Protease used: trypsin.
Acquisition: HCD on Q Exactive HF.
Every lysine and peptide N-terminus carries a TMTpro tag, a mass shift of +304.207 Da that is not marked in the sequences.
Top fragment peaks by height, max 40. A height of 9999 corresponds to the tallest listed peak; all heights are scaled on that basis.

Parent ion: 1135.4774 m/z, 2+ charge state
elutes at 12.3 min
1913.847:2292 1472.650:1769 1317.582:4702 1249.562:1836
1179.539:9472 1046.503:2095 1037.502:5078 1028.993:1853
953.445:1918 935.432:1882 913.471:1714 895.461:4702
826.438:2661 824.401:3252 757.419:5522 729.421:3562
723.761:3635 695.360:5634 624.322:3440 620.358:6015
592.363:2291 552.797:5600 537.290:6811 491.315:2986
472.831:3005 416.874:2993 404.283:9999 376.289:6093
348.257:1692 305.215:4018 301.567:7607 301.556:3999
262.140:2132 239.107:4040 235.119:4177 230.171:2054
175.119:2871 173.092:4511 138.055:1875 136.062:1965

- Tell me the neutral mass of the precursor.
  2268.940 Da [(m/z − 1.00728) × 2].

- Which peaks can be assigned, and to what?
  y1 (175.119), internal PH (235.119), whole tag (305.215), a1 (376.289), b1 (404.283), b2 (491.315), y4 (537.290), a3 (592.363), b3 (620.358), y5 (624.322), y6 (695.360), a4 (729.421), b4 (757.419), y7 (824.401), b5-H3PO4 (826.438), y8-H2O (935.432), y8 (953.445), y10 (1179.539)

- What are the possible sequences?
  {"VSEHS(+79.97)S(+79.97)PEEEASPHQR": "confident"}

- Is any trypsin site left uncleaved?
  No.

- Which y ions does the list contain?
  y1, y4, y5, y6, y7, y8 and y10.